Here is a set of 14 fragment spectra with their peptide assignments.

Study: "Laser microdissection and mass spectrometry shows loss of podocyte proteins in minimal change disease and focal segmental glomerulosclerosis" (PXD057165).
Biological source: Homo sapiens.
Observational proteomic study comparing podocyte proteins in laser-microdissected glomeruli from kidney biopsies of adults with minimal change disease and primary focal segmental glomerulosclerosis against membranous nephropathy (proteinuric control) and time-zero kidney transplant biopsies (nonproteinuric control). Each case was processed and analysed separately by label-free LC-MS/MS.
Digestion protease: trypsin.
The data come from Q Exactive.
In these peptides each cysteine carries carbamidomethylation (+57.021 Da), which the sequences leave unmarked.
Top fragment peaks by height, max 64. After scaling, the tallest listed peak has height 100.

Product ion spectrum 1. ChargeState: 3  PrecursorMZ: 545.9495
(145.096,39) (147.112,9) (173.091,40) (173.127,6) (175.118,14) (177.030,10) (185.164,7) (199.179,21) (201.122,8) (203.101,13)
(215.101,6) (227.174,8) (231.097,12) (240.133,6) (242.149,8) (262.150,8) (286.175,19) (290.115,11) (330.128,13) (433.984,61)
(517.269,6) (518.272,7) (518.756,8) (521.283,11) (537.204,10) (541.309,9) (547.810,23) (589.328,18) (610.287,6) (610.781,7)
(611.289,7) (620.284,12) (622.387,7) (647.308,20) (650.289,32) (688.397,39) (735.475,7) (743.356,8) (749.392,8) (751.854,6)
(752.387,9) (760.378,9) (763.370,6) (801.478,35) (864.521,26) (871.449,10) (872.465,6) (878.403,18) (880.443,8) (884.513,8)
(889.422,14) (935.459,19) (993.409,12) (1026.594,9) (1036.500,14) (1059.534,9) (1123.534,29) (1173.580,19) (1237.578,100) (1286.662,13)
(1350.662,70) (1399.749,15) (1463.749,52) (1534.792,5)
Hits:
#1 TALINSTGEEVAM(+15.99)RK, 99%
Peaks accounted for: a2+ = 145.096 | y1+ = 147.112 | b2+ = 173.091 | int LI-CO = 199.179 | int LI = 227.174 | b3+ = 286.175 | y9++ = 518.756 | y4+ = 521.283 | y11-H2O++ = 610.287 | y11-NH3++ = 610.781 | y6+ = 749.392 | y8+ = 935.459 | y9+ = 1036.500 | y10-CH4SO+ = 1059.534 | y10+ = 1123.534 | y11-CH4SO+ = 1173.580 | y11+ = 1237.578 | y12-CH4SO+ = 1286.662 | y12+ = 1350.662 | y13-CH4SO+ = 1399.749 | y13+ = 1463.749 | y14+ = 1534.792

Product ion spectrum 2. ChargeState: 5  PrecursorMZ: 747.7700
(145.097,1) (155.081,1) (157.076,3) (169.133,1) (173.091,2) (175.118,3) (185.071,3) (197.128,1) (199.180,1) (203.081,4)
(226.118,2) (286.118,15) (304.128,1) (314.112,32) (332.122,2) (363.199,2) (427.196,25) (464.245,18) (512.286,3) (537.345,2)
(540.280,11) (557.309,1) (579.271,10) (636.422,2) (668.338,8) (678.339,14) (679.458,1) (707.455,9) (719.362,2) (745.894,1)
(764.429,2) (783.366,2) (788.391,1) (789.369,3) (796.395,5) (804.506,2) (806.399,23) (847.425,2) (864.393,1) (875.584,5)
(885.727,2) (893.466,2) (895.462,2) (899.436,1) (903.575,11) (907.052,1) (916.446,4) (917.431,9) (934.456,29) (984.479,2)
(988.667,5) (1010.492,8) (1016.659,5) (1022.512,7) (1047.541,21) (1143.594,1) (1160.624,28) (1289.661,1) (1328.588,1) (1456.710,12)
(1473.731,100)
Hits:
#1 RPGIIVAPVLPGAYQQSHSQGYGYM(+15.99)HQTSVSSM(+15.99)R, 90%
Peaks accounted for: y1+ = 175.118 | b5+ = 537.345 | b6+ = 636.422 | a7+ = 679.458 | b7+ = 707.455 | y7-CH4SO+ = 719.362 | y7+ = 783.366 | b8+ = 804.506 | y8-CH4SO+ = 847.425 | a9+ = 875.584 | b9+ = 903.575 | y24+++ = 907.052 | parent++++ = 934.456 | y9-CH4SO+ = 984.479 | a10+ = 988.667 | b10+ = 1016.659

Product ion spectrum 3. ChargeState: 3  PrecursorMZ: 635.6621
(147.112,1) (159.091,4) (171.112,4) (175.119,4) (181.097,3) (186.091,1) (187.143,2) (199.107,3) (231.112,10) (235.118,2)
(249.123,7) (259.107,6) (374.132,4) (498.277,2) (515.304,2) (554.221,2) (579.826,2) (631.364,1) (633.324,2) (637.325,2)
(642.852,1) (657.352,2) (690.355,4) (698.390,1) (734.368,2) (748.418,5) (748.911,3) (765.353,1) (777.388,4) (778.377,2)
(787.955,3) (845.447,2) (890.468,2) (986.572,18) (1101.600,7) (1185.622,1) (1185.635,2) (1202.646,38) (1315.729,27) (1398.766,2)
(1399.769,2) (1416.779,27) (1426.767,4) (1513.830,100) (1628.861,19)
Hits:
#1 EFDPTITDASLSLPSRR, 99%
Peaks accounted for: int PT-CO = 171.112 | y1+ = 175.119 | int PT-H2O = 181.097 | int PT = 199.107 | a2+ = 249.123 | b2-H2O+ = 259.107 | b3-H2O+ = 374.132 | y4-NH3+ = 498.277 | y4+ = 515.304 | y6-NH3+ = 698.390 | y14-H2O++ = 748.418 | y14-NH3++ = 748.911 | y9+ = 986.572 | y10+ = 1101.600 | y11-NH3+ = 1185.622 | y11+ = 1202.646 | y12+ = 1315.729 | y13-H2O+ = 1398.766 | y13-H2O+ 13C = 1399.769 | y13+ = 1416.779 | y14+ = 1513.830 | y15+ = 1628.861

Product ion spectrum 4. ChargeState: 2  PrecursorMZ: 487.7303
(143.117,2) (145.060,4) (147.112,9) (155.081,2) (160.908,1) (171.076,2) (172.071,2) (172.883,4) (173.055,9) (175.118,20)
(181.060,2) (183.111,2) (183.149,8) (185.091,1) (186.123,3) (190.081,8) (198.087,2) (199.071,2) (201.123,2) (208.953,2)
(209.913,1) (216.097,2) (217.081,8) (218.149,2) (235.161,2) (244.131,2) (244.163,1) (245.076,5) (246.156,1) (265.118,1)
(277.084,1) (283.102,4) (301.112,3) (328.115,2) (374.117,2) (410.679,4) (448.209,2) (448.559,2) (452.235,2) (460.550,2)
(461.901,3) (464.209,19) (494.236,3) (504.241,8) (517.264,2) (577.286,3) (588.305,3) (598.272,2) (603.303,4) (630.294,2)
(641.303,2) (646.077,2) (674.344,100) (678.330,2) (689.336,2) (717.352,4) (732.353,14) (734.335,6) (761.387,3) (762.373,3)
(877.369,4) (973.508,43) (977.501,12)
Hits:
#1 DGQPISSDR, 99%
Peaks accounted for: a2+ = 145.060 | b2+ = 173.055 | y1+ = 175.118 | int IS-H2O = 183.111 | int IS = 201.123 | b3-H2O+ = 283.102 | b3+ = 301.112 | y4+ = 464.209 | y5+ = 577.286 | b6+ = 598.272 | y6+ = 674.344

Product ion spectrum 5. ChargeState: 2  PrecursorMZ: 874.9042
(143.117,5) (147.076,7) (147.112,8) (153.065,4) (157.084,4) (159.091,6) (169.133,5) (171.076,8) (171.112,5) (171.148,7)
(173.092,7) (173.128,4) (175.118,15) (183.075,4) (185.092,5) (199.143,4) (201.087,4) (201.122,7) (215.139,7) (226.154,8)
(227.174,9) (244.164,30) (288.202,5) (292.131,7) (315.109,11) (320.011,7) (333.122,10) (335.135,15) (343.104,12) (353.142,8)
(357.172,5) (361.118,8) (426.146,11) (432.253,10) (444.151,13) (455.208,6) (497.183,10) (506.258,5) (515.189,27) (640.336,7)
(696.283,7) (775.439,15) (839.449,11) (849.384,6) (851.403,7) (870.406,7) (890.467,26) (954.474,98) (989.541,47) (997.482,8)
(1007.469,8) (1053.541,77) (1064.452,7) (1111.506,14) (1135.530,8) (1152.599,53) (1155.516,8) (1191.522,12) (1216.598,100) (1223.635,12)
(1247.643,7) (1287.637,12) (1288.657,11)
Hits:
#1 EACTAYVDFM(+15.99)ISVAR, 99%
Peaks accounted for: int VA-CO = 143.117 | int VA = 171.112 | a2+ = 173.092 | int IS-CO = 173.128 | y1+ = 175.118 | b2-H2O+ = 183.075 | b2+ = 201.087 | int IS = 201.122 | a3+ = 333.122 | b3-H2O+ = 343.104 | b3+ = 361.118 | y4+ = 432.253 | b4-H2O+ = 444.151 | b5-H2O+ = 515.189 | y7+ = 839.449 | y8-CH4SO+ = 890.467 | y8+ = 954.474 | y9-CH4SO+ = 989.541 | y9+ = 1053.541 | y10-CH4SO+ = 1152.599 | y10+ = 1216.598 | y11-CH4SO+ = 1223.635 | y11+ = 1287.637

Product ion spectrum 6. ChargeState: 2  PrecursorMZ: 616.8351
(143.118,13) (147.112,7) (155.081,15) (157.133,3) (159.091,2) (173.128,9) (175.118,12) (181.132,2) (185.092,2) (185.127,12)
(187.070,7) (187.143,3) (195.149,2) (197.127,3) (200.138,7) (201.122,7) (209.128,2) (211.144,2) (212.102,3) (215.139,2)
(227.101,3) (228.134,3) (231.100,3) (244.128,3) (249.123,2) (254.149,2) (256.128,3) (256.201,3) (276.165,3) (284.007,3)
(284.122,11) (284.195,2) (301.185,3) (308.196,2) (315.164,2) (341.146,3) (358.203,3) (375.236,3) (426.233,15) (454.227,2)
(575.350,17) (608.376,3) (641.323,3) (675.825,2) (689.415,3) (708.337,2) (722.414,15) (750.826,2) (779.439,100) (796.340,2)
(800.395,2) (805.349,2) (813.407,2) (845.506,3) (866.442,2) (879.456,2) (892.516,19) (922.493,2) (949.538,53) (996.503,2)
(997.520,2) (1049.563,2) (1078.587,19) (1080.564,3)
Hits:
#1 GPEGLGFTVVTR, 99%
Peaks accounted for: b2+ = 155.081 | int TV-CO = 173.128 | y1+ = 175.118 | int EG = 187.070 | int TV = 201.122 | int PE = 227.101 | int GLG = 228.134 | int FT = 249.123 | a3+ = 256.128 | y2+ = 276.165 | b3+ = 284.122 | b4+ = 341.146 | y3-NH3+ = 358.203 | y3+ = 375.236 | a5+ = 426.233 | b5+ = 454.227 | y5+ = 575.350 | y6+ = 722.414 | y7+ = 779.439 | y8+ = 892.516 | y9+ = 949.538 | y10+ = 1078.587

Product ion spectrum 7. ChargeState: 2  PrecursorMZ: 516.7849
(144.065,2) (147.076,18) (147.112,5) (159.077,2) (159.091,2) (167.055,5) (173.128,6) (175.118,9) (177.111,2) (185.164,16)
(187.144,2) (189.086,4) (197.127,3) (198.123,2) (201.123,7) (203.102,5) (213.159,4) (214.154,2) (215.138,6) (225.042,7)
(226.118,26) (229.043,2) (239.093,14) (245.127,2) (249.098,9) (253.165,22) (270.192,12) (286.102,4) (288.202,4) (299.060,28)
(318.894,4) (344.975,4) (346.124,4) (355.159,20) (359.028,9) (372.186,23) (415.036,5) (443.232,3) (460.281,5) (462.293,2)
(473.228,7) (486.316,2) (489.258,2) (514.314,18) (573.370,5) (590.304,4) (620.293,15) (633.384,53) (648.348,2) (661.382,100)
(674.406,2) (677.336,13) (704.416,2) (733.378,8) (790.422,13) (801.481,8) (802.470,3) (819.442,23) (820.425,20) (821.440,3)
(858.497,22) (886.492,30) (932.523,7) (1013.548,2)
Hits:
#1 IRPFFPQQ, 85%
Peaks accounted for: y1+ = 147.076 | b2-NH3+ = 253.165 | b2+ = 270.192 | y3-NH3+ = 355.159 | y3+ = 372.186 | a4+ = 486.316 | b4+ = 514.314 | a5+ = 633.384 | b5+ = 661.382 | a7+ = 858.497 | b7+ = 886.492

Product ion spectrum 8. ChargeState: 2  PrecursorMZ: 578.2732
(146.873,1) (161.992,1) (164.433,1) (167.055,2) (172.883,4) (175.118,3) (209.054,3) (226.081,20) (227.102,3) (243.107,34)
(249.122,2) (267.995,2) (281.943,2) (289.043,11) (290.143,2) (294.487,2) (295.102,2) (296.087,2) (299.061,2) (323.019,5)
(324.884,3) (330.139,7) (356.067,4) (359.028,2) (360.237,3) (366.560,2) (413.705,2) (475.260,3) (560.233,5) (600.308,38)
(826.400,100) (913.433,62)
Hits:
#1 NQSPEPSSGPR, 90%
Peaks accounted for: y1+ = 175.118 | b2-NH3+ = 226.081 | int PE = 227.102 | b2+ = 243.107 | b3+ = 330.139 | y8++ = 413.705 | y6+ = 600.308 | y8+ = 826.400 | y9+ = 913.433

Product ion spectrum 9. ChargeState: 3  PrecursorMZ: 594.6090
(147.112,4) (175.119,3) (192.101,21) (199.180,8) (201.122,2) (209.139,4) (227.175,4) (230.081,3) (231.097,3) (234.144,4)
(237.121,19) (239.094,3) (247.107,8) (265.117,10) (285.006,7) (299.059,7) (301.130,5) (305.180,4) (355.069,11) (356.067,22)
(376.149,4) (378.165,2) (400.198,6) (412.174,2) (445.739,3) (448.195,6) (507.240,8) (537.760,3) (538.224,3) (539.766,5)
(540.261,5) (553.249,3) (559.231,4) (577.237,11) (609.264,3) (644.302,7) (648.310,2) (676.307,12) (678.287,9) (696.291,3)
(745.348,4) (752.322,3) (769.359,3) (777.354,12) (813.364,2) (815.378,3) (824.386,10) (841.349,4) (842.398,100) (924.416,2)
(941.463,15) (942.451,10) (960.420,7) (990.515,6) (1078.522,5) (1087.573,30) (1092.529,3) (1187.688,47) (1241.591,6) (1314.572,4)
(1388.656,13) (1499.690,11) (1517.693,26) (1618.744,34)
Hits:
#1 YTEFYHVPTHSDASK, 99%
Peaks accounted for: y1+ = 147.112 | int TE = 231.097 | y2+ = 234.144 | a2+ = 237.121 | b2-H2O+ = 247.107 | b2+ = 265.117 | int YH = 301.130 | y3+ = 305.180 | b3-H2O+ = 376.149 | int TEF = 378.165 | int YHV = 400.198 | b6-H2O++ = 412.174 | int FYH = 448.195 | y5+ = 507.240 | int PTHSD = 538.224 | y10++ = 539.766 | int EFYH = 577.237 | int PTHSDA = 609.264 | y6+ = 644.302 | y7+ = 745.348 | y8-H2O+ = 824.386 | b6+ = 841.349 | y8+ = 842.398 | y9+ = 941.463 | y10+ = 1078.522 | y11+ = 1241.591 | y12+ = 1388.656 | y13-H2O+ = 1499.690 | y13+ = 1517.693 | y14+ = 1618.744

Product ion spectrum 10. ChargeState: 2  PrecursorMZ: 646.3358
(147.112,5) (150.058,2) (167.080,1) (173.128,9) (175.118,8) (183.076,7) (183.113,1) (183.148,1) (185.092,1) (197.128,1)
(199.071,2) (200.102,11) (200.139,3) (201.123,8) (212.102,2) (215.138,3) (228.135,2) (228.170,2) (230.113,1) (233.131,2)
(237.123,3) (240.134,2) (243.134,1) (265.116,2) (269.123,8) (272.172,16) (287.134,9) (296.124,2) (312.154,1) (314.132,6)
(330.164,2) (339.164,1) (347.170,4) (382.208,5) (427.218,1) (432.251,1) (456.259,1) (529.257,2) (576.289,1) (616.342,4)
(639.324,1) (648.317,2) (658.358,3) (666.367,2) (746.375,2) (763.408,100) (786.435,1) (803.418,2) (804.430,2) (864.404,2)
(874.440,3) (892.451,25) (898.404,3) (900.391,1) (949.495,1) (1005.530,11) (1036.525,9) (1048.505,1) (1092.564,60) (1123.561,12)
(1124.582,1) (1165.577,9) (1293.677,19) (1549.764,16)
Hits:
#1 AQSLEPYGTGLR, 99%
Peaks accounted for: int SL-CO = 173.128 | y1+ = 175.118 | b2-NH3+ = 183.076 | int SL-H2O = 183.113 | b2+ = 200.102 | int SL = 201.123 | int LE-CO = 215.138 | int LE = 243.134 | b3-H2O+ = 269.123 | b3+ = 287.134 | int SLE-H2O = 312.154 | int SLE = 330.164 | y7++ = 382.208 | int SLEP = 427.218 | b5+ = 529.257 | y7-NH3+ = 746.375 | y7+ = 763.408 | y8-H2O+ = 874.440 | y8+ = 892.451 | y9+ = 1005.530 | y10+ = 1092.564

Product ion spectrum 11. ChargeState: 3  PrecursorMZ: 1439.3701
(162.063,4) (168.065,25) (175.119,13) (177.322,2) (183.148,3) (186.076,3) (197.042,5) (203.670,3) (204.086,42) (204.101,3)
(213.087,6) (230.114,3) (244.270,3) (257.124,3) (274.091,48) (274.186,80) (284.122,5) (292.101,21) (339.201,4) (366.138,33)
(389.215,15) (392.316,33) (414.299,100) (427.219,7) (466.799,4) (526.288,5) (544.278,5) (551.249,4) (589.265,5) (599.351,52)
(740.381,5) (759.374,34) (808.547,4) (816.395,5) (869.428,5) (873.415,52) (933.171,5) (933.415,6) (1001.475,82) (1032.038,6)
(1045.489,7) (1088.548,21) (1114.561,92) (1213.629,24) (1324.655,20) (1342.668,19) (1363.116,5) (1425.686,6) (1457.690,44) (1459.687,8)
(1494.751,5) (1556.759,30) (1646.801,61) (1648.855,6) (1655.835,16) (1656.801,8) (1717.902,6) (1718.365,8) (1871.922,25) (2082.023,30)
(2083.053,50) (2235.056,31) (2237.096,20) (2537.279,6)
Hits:
#1 FLGPEIFFHPEFANPDFTQPISEVVDEVIQNCPIDVR, 99%
Peaks accounted for: y1+ = 175.119 | int PD = 213.087 | int TQ = 230.114 | y2+ = 274.186 | int GPE = 284.122 | int QPI = 339.201 | y3+ = 389.215 | int PISE = 427.219 | int PISEV = 526.288 | b5+ = 544.278 | y5+ = 599.351 | y6+ = 759.374 | y7+ = 873.415 | y8+ = 1001.475 | b18-NH3++ = 1045.489 | b9+ = 1088.548 | y9+ = 1114.561 | y10+ = 1213.629 | y11-H2O+ = 1324.655 | y11+ = 1342.668 | y12+ = 1457.690 | y13+ = 1556.759 | b14+ = 1646.801 | y14+ = 1655.835 | y16+ = 1871.922 | y18+ = 2082.023 | b19+ = 2235.056

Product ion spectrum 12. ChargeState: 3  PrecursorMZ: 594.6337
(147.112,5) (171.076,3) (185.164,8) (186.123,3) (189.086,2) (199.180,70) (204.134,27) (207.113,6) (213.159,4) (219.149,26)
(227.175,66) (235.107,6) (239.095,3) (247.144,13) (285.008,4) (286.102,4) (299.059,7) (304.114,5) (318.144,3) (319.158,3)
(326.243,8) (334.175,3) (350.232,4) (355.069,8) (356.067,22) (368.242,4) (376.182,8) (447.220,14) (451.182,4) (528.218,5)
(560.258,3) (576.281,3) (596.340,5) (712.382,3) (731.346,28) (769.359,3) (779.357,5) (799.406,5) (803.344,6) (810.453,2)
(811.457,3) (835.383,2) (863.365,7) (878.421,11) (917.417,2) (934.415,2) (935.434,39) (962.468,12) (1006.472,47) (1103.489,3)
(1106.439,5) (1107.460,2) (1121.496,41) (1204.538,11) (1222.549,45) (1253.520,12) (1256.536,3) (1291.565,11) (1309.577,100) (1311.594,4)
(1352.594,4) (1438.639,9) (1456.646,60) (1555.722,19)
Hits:
#1 LLVFSTDAGFHFAGDGK, 99%
Peaks accounted for: y1+ = 147.112 | int ST-H2O = 171.076 | int LV-CO = 185.164 | y2-H2O+ = 186.123 | int ST = 189.086 | a2+ = 199.180 | y2+ = 204.134 | int FS-CO = 207.113 | int LV = 213.159 | int VF-CO = 219.149 | b2+ = 227.175 | int FS = 235.107 | int VF = 247.144 | int STD-H2O = 286.102 | int STD = 304.114 | y3+ = 319.158 | b3+ = 326.243 | int VFS = 334.175 | y4+ = 376.182 | y5+ = 447.220 | int FSTD = 451.182 | y6-H2O+ = 576.281 | y7+ = 731.346 | y15-H2O++ = 769.359 | y8+ = 878.421 | y9-H2O+ = 917.417 | y9+ = 935.434 | y10+ = 1006.472 | y11-H2O+ = 1103.489 | y11+ = 1121.496 | y12-H2O+ = 1204.538 | y12+ = 1222.549 | y13-H2O+ = 1291.565 | y13+ = 1309.577 | y14-H2O+ = 1438.639 | y14+ = 1456.646 | y15+ = 1555.722

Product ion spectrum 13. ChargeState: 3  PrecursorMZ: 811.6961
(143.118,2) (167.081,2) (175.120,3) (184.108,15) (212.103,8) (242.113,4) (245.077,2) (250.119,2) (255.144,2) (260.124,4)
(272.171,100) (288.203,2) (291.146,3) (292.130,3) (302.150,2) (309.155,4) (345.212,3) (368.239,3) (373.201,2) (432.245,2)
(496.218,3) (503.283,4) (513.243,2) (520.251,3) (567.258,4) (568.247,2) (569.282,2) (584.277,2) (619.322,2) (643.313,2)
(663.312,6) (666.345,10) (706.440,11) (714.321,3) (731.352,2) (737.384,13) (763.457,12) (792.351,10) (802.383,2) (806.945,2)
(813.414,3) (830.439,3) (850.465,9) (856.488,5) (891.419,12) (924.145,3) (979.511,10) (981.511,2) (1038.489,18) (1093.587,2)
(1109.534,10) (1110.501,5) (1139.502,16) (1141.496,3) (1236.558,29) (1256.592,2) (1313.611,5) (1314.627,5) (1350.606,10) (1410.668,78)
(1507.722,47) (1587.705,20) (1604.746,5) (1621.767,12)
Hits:
#1 DEFTNTCAADSEIELAYADVAK, 90%
Peaks accounted for: b2+ = 245.077 | y4+ = 432.245 | y5+ = 503.283 | y6+ = 666.345 | y7+ = 737.384 | y8+ = 850.465 | y9+ = 979.511

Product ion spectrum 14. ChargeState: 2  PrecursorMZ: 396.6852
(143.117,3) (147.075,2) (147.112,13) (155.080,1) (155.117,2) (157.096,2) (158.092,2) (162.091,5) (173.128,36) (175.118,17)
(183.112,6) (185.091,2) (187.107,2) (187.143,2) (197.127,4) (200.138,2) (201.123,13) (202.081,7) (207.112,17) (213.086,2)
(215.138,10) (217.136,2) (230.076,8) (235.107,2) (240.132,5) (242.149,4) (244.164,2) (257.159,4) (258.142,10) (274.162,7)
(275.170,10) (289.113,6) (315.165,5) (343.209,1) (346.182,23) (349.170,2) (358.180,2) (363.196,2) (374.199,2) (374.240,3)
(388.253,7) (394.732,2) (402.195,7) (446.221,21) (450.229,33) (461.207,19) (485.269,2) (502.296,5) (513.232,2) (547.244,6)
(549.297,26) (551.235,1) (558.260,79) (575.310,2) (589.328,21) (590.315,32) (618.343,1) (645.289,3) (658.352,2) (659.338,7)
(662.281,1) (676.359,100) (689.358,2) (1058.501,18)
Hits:
#1 FSPDGNR, 98%
Peaks accounted for: y1-NH3+ = 158.092 | y1+ = 175.118 | a2+ = 207.112 | b2+ = 235.107 | y3+ = 346.182 | y4+ = 461.207 | y5+ = 558.260 | y6+ = 645.289